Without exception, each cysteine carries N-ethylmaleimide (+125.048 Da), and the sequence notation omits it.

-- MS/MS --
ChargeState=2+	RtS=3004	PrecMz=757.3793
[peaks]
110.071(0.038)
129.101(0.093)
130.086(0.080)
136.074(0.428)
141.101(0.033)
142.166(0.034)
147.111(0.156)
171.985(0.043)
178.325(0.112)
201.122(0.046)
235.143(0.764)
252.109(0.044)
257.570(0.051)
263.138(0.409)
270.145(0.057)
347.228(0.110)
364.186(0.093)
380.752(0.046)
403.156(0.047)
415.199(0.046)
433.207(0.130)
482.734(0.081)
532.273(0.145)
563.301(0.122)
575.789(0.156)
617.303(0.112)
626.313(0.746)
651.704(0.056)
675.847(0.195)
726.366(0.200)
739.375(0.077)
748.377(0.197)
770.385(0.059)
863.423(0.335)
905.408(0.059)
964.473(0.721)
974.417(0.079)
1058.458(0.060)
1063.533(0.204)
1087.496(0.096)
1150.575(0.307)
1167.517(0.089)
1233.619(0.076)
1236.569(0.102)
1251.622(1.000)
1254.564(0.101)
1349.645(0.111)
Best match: YVTSVTHYSESIK
Certainty: confident, 99%
Chemical formula: C68H104N16O23 | Calculated mass: 1512.7460 Da | Mass error: -1.3 ppm | Intensity explained: 88% | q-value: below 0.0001 | Precursor neutral mass: 1512.744 Da | Order not shown by the fragments: S9-E10
Annotated peaks: [(110.071, "imm. H"), (129.101, "y(1)-H2O"), (130.086, "y(1)-NH3"), (136.074, "imm. Y"), (147.111, "y(1)"), (201.122, "internal VT"), (235.143, "a(2)"), (263.138, "b(2)"), (347.228, "y(3)"), (364.186, "b(3)"), (433.207, "b(4)-H2O"), (482.734, "y(8)^2+"), (532.273, "y(9)^2+"), (563.301, "y(5)"), (575.789, "y(10)^2+"), (617.303, "y(11)-H2O^2+"), (626.313, "y(11)^2+"), (675.847, "y(12)^2+"), (726.366, "y(6)"), (748.377, "parent-H2O^2+"), (770.385, "b(7)-H2O"), (863.423, "y(7)"), (964.473, "y(8)"), (1063.533, "y(9)"), (1150.575, "y(10)"), (1167.517, "b(10)"), (1233.619, "y(11)-H2O"), (1251.622, "y(11)"), (1254.564, "b(11)"), (1349.645, "b(12)-H2O")]

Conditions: The study covers Yarrowia lipolytica and Rhodotorula toruloides. Recorded for this sample: strain: IFO0880; material: cells; method: label-free data-dependent acquisition, Orbitrap Fusion Lumos. Protease used: trypsin. Fragmentation by HCD.